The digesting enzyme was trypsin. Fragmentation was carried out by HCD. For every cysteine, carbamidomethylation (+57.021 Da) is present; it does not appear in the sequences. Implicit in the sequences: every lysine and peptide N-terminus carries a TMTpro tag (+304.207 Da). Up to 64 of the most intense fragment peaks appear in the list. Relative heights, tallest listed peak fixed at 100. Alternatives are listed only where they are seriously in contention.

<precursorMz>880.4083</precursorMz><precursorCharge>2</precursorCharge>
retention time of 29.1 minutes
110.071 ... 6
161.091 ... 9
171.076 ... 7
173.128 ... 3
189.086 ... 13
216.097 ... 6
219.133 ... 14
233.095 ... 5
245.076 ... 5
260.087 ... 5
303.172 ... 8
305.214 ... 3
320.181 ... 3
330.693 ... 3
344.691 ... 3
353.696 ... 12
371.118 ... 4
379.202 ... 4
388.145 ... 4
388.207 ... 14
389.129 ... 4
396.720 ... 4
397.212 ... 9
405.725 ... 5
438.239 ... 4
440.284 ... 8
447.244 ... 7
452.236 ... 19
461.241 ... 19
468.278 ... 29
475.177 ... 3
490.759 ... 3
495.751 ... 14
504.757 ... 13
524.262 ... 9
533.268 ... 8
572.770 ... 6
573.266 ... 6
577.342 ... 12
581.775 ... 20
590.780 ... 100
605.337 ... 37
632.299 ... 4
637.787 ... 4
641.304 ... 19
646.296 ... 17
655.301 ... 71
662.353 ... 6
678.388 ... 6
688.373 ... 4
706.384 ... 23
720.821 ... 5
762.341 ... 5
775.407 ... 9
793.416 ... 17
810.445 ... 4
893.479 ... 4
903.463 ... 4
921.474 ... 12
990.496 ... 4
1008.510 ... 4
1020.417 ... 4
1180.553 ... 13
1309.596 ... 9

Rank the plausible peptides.
YHTSQSGDEMTSL
How sure: very high

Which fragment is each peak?
219.13 = y_2; 320.18 = y_3; 468.28 = b_1; 605.34 = b_2; 706.38 = b_3; 793.42 = b_4; 921.47 = b_5; 1008.51 = b_6; 504.76 = b_6++; 533.27 = b_7++; 1180.55 = b_8; 590.78 = b_8++; 1309.60 = b_9; 655.30 = b_9++; 720.82 = b_10++; 688.37 = b_3-H2O; 775.41 = b_4-H2O; 903.46 = b_5-H2O; 990.50 = b_6-H2O; 495.75 = b_6-H2O++; 524.26 = b_7-H2O++; 581.78 = b_8-H2O++; 646.30 = b_9-H2O++; 762.34 = b_11-H2O++; 440.28 = a_1; 577.34 = a_2; 678.39 = a_3; 893.48 = a_5; 161.09 = internal TS-CO; 171.08 = internal TS-H2O; 189.09 = internal TS; 216.10 = internal SQ; 233.10 = internal MT; 245.08 = internal DE; 260.09 = internal SGD; 388.15 = internal QSGD; 389.13 = internal SGDE; 110.07 = immonium H; 305.21 = tag ion

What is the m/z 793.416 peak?
m/z 793.416 is b_4: the first 4 residues (YHTS), charge 1+.

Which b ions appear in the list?
b1, b2, b3, b4, b5, b6, b7, b8, b9 and b10.

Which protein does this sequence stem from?
Heat shock protein HSP 90-beta (HSP90AB1, P08238), residues 457 to 469.